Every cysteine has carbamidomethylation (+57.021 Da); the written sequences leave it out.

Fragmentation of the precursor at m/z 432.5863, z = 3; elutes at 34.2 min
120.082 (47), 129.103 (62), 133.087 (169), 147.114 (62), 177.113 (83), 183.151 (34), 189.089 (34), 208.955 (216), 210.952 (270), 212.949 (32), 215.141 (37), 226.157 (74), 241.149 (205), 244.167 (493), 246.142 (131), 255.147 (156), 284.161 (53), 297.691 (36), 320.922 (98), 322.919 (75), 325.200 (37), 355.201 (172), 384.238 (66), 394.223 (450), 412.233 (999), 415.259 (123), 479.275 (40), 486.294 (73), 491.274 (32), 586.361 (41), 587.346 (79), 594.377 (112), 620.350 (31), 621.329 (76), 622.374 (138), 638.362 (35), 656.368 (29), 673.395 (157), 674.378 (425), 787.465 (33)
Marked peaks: {"y1-H2O": 129.10, "y1": 147.11, "internal ST": 189.09, "internal TI": 215.14, "y2-H2O": 226.16, "y2": 244.17, "b5-H2O++": 246.14, "b5++": 255.15, "b3": 325.20, "b7++": 355.20, "a4": 384.24, "b4-H2O": 394.22, "b4": 412.23, "internal ISTI": 415.26, "y4": 486.29, "b5-H2O": 491.27, "y5": 587.35, "a6": 594.38, "b6": 622.37, "y6-H2O": 656.37, "y6": 674.38, "y7": 787.47}
Plausible peptides:
1. RPASPISTIQ(+0.98)PK (confidence 99%)
PTMs: deamidation on Q10
Mass error: +9.7 ppm
Cleavages seen: 8 of 11
Species: Homo sapiens
Order taken from the database: R1-A3, I9-Q10

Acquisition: The material is from Homo sapiens. Enzyme: trypsin. Fragmentation by HCD.